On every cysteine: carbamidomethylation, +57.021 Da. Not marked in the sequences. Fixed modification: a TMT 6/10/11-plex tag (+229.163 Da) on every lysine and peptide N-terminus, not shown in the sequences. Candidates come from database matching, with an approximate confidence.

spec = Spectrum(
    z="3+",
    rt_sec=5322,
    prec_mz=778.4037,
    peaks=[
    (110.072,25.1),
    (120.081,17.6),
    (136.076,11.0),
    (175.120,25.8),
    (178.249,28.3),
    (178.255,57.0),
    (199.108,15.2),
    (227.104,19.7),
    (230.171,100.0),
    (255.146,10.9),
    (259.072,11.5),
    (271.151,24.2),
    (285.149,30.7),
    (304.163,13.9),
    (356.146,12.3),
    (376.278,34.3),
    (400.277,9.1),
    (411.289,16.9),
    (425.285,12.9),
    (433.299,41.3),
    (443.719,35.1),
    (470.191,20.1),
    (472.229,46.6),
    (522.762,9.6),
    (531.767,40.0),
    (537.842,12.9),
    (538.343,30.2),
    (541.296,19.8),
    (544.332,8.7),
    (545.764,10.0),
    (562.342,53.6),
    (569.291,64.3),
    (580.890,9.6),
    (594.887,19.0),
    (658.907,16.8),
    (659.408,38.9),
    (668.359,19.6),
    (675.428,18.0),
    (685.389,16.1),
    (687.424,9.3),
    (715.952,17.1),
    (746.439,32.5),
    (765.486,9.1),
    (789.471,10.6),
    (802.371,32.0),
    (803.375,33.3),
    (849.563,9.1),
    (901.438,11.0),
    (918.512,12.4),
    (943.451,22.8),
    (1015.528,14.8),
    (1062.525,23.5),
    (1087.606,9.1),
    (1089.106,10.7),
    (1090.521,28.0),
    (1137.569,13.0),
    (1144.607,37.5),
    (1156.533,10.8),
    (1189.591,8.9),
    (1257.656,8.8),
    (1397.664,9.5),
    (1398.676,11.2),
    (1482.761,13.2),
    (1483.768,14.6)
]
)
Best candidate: DSHVW(+31.99)GFVPEENIEGK
P(correct): 90%
PTMs: dioxidation on W5 | Theoretical neutral mass: 2332.1741 Da | Precursor mass error: +6.5 ppm | Explained intensity: 51% | Bonds covered: 12 of 15 | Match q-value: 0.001 | Protein: Signal peptidase I (Dhaf_3289, B8G2F7) | Protein positions: 143-158 | Species: Desulfitobacterium hafniense | Observed mass: 2332.189 Da
Marked peaks:
m/z 110.07: imm H
m/z 120.08: imm F
m/z 230.17: intact tag
m/z 285.15: b3^2+
m/z 356.15: internal-PEE
m/z 376.28: y1
m/z 433.30: y2
m/z 443.72: b5^2+
m/z 470.19: internal-PEEN
m/z 472.23: b6^2+
m/z 541.30: a3
m/z 544.33: y3-H2O
m/z 545.76: b7^2+
m/z 562.34: y3
m/z 569.29: b3
m/z 668.36: b4
m/z 675.43: y4
m/z 789.47: y5
m/z 918.51: y6
m/z 943.45: b6
m/z 1062.53: a7
m/z 1090.52: b7
m/z 1144.61: y8
m/z 1189.59: b8
m/z 1397.66: b10-H2O
m/z 1398.68: b10-H2O isotope

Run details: The sample originates from Desulfitobacterium hafniense DCB-2. Sample details: strain: DCB-2; material: cells; extract: OFF-Gel peptide fraction; fraction: 02. The proteins underwent trypsin digestion. Fragmentation by HCD; spectra measured on Orbitrap Fusion Lumos.